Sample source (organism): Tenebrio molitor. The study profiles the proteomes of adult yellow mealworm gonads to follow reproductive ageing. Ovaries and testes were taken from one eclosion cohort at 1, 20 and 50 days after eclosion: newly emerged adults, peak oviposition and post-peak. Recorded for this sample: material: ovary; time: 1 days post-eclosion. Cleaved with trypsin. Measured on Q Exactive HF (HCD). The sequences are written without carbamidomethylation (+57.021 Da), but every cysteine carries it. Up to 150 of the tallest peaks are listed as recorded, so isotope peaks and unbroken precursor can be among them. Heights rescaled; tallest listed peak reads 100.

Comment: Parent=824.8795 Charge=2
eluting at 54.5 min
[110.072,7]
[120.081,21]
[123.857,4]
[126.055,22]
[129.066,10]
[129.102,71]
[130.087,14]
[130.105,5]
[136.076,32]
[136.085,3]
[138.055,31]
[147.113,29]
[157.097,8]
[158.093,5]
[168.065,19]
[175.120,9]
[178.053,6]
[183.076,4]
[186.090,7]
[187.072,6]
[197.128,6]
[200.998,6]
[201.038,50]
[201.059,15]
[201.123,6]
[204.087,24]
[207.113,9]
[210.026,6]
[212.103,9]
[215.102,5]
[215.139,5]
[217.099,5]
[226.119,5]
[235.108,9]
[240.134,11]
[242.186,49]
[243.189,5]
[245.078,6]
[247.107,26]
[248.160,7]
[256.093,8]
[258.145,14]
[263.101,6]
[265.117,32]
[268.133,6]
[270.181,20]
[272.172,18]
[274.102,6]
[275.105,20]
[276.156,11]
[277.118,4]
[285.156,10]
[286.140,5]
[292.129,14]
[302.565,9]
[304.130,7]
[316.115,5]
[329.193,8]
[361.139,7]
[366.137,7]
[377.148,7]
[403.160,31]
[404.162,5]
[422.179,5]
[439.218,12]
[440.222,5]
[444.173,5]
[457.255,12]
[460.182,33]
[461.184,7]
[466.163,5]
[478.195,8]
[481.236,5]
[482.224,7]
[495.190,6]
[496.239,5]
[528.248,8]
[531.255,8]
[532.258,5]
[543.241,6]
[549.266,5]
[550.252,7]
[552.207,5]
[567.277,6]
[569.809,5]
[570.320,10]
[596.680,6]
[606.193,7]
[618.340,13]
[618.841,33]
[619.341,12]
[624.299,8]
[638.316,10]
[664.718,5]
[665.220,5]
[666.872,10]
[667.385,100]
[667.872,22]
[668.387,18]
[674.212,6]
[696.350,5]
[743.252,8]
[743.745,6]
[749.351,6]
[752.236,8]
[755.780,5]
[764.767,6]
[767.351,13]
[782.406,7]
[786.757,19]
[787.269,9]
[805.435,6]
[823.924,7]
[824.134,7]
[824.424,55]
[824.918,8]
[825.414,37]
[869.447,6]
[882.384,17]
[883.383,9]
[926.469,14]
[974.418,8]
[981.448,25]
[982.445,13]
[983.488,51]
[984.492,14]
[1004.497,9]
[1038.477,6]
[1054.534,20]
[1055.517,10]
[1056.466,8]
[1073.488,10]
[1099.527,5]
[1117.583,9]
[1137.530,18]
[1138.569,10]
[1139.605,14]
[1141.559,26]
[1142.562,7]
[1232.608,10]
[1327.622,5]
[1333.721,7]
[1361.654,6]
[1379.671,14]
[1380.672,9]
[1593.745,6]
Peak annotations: 120.081 is imm. F, 158.093 is y1-17, 175.120 is y1, 207.113 is a2, 217.099 is b2-18, 226.119 is internal AGP, 235.108 is b2, 256.093 is internal SGE-18, 272.172 is y2, 274.102 is internal SGE, 304.130 is b3-18, 329.193 is y3, 457.255 is y5, 667.385 is y7, 668.387 is y7 13C, 782.406 is y8, 869.447 is y9, 926.469 is y10, 983.488 is y11, 984.492 is y11 13C, 1054.534 is y12, 1141.559 is y13, 1142.562 is y13 13C, 1327.622 is y15
Suggested sequence: FSSGESAGGSDPLGAGPR
Estimated probability: 0.99
Formula: C68H105N21O27
Monoisotopic mass: 1647.7489 Da
Precursor error: -2.7 ppm
Cleavages seen: 13 of 17
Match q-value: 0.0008
Precursor neutral mass: 1647.744 Da